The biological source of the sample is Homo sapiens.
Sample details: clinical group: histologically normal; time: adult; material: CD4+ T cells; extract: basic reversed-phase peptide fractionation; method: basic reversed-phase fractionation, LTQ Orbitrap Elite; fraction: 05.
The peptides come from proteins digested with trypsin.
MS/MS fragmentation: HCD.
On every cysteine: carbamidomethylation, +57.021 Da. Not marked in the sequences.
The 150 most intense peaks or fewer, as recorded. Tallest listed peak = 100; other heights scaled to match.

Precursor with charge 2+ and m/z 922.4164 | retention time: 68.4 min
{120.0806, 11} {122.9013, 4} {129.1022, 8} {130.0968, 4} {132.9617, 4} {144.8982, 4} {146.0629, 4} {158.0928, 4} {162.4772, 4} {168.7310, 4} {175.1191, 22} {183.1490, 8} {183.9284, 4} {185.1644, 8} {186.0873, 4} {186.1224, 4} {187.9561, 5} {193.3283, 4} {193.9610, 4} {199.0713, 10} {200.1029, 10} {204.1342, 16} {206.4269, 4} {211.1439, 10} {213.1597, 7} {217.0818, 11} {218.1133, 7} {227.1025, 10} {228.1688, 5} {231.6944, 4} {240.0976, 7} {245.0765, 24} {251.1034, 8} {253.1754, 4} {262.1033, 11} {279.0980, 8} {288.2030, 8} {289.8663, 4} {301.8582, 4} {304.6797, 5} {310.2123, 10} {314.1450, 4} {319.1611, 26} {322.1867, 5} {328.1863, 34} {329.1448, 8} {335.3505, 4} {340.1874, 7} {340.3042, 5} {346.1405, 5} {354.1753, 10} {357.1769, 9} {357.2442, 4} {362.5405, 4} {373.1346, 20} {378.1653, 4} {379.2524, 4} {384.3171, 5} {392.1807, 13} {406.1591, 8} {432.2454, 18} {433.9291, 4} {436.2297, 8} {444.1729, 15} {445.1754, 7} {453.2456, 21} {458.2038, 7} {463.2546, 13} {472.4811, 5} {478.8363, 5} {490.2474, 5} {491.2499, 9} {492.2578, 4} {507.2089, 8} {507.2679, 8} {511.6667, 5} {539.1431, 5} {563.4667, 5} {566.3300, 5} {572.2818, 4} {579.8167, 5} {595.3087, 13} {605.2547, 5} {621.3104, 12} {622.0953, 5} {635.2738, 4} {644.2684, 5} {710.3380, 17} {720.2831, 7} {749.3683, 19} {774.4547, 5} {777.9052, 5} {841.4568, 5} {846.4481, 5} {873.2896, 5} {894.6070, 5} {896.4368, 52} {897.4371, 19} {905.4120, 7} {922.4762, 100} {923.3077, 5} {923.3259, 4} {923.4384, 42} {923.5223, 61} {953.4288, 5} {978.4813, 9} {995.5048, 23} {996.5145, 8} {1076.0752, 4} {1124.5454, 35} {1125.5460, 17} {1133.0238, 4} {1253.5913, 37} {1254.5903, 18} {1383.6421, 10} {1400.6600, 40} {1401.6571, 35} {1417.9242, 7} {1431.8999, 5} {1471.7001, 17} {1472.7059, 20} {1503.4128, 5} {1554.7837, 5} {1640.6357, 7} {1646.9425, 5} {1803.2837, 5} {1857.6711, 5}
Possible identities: {"N(+0.98)EQAFEEVFQNANFR": "99%"}
PTMs: deamidation on N1 | Chemical formula: C81H114N22O28 | Calculated mass: 1842.8173 Da | Error: +0.5 ppm | Backbone bonds with an ion: 13 of 14 | From protein: Replication protein A 70 kDa DNA-binding subunit (RPA1, P27694) | Order taken from the database: N1-E2
Ions assigned:
y1: 175.12
y2: 322.19
y3: 436.23
y4: 507.27
y5: 621.31
y6: 749.37
y7: 896.44
y8: 995.50
y9: 1124.55
y10: 1253.59
y11: 1400.66
y12: 1471.70
b2: 245.08
b3: 373.13
b4: 444.17
b6: 720.28
y1-NH3: 158.09
y8-NH3: 978.48
y11-NH3: 1383.64
a2: 217.08
int(QNA): 314.15
int(EQA): 329.14
int(FEE): 406.16
imm(F): 120.08
b4 iso1: 445.18
y7 iso1: 897.44
y8 iso1: 996.51
y9 iso1: 1125.55
y10 iso1: 1254.59
y11 iso1: 1401.66
y12 iso1: 1472.71